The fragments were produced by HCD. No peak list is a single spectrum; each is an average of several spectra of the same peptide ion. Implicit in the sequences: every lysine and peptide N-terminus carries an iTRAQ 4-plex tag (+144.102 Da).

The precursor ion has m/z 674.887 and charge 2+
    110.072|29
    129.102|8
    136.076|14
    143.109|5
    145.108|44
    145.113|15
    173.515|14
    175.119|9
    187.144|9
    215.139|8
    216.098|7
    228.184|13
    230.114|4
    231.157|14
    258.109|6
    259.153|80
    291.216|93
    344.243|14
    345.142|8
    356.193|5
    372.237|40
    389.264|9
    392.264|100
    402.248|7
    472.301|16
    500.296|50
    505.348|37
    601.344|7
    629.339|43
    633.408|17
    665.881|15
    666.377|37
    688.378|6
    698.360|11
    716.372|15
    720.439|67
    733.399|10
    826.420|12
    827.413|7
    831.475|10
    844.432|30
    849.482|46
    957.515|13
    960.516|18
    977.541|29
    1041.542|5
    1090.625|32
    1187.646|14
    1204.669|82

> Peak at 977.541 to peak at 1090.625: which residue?
The spacing comes out at 113.084. That corresponds to leucine or isoleucine (L/I), residue mass 113.084.

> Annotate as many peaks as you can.
291.22 y1; 392.26 y2; 505.35 y3; 633.41 y4; 720.44 y5; 849.48 y6; 977.54 y7; 1090.63 y8; 259.15 b1; 372.24 b2; 500.30 b3; 629.34 b4; 716.37 b5; 844.43 b6; 957.52 b7; 831.48 y6-H2O; 960.52 y7-NH3; 698.36 b5-H2O; 826.42 b6-H2O; 1041.54 b8-NH3; 231.16 a1; 344.24 a2; 472.30 a3; 601.34 a4; 688.38 a5; 665.88 parent-H2O²⁺; 666.38 parent-NH3²⁺; 187.14 internal IT-CO; 215.14 internal IT; 216.10 internal SQ; 230.11 internal QE-CO; 258.11 internal QE; 345.14 internal QES; 145.11 tag ion; 827.41 b6-H2O isotope

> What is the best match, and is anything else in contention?
1) NLQESQITK (prob. 0.99)

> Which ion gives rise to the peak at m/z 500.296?
m/z 500.296 = b3; the first 3 residues (NLQ), charge 1+.

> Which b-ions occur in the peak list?
b1, b2, b3, b4, b5, b6 and b7.